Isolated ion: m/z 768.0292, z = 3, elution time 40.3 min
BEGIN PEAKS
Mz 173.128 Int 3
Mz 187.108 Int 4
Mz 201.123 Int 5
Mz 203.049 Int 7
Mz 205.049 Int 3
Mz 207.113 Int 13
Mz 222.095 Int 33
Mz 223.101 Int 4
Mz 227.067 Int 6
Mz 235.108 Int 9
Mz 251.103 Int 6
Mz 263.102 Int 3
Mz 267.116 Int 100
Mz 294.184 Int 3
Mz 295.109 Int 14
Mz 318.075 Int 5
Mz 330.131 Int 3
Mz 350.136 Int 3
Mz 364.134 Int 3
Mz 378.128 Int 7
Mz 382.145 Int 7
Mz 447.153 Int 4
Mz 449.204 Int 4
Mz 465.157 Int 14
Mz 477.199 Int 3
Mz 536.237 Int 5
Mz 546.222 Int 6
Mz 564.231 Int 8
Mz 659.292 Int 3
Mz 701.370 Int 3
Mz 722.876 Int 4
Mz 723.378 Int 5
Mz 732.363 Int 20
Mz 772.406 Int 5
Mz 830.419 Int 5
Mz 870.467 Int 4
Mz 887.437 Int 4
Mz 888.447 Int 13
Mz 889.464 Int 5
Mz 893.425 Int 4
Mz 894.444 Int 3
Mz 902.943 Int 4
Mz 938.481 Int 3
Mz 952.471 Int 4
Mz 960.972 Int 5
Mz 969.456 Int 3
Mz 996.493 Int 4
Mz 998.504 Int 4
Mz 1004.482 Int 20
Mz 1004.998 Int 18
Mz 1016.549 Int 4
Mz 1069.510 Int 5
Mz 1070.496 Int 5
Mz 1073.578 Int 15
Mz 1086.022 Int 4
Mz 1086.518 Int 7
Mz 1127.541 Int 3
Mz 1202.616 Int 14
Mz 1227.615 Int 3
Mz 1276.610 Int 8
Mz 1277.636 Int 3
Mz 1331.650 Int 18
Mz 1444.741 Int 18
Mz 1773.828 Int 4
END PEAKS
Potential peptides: {"MYSFDDVLEEGKRPPTMTVS": 0.99}
Error: +0.0 ppm; Matched intensity: 66%; Bonds covered: 12 of 19; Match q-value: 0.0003; Protein: LIM domain only protein 7 (LMO7, Q8WWI1); Measured neutral mass: 2301.066 Da; Cleavage: one end was not made by the enzyme; Order not fixed by the main ion series: P14-S20
Assignments: internal TV-CO at 173.128, y2-H2O at 187.108, internal TV at 201.123, internal SF-CO at 207.113, internal SF at 235.108, internal YS at 251.103, internal FD at 263.102, a2 at 267.116, b2 at 295.109, internal DDV at 330.131, internal SFD at 350.136, b3-H2O at 364.134, internal FDD at 378.128, b3 at 382.145, internal SFDD at 465.157, internal FDDV at 477.199, y13^2+ at 722.876, y13^2+ M+1 at 723.378, y7 at 732.363, y14^2+ at 772.406, y16^2+ at 887.437, y8 at 888.447, y17-NH3^2+ at 952.471, y17^2+ at 960.972, y18^2+ at 1004.482, y9 at 1016.549, y10 at 1073.578, y19^2+ at 1086.022, y19^2+ M+1 at 1086.518, y11 at 1202.616, y12 at 1331.650, y13 at 1444.741

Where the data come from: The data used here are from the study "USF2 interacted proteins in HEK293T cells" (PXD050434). Taxon: Homo sapiens. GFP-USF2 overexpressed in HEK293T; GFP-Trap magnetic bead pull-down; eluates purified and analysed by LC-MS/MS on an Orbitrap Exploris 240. Experimental condition: strain: HEK293T; material: cells; genotype: overexpression of GFP-USF2; treatment: GFP-Trap pull-down (bait GFP-USF2); extract: GFP-Trap eluate. Cleaved with trypsin. These are HCD spectra acquired on Orbitrap Exploris 240.